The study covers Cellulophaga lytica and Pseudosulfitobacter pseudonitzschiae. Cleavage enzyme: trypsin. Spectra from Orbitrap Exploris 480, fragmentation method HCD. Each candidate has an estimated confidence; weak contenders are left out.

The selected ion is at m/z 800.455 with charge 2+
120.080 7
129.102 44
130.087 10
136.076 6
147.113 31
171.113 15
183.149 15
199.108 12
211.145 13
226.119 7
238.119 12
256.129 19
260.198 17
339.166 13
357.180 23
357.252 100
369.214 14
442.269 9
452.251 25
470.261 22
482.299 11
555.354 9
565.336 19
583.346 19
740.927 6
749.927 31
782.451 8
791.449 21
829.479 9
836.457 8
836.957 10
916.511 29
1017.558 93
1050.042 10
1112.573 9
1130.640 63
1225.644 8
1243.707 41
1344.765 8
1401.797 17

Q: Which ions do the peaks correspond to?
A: 147.113 = y1 +K, 260.198 = y2 +I, 357.252 = y3 +P, 829.479 = y8, 916.511 = y9 +S, 1017.558 = y10 +T, 1130.640 = y11 +I, 1344.765 = y13 +TL, 1401.797 = y14 +G, 749.927 = y15(2+) +P, 199.108 = b2 +TP, 256.129 = b3 +G, 357.180 = b4 +T, 470.261 = b5 +L, 583.346 = b6 +I, 129.102 = y1-18, 130.087 = y1-17, 740.927 = y15-18(2+), 238.119 = b3-18, 339.166 = b4-18, 452.251 = b5-18, 565.336 = b6-18, 1225.644 = b13-18, 171.113 = a2, 442.269 = a5, 555.354 = a6, 791.449 = prec-18(2+), 183.149 = internal IP-28, 211.145 = internal IP, 369.214 = internal PGTL, 482.299 = internal PGTLI

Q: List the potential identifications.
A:
  TPGTLITSNTSGIPIK (0.99)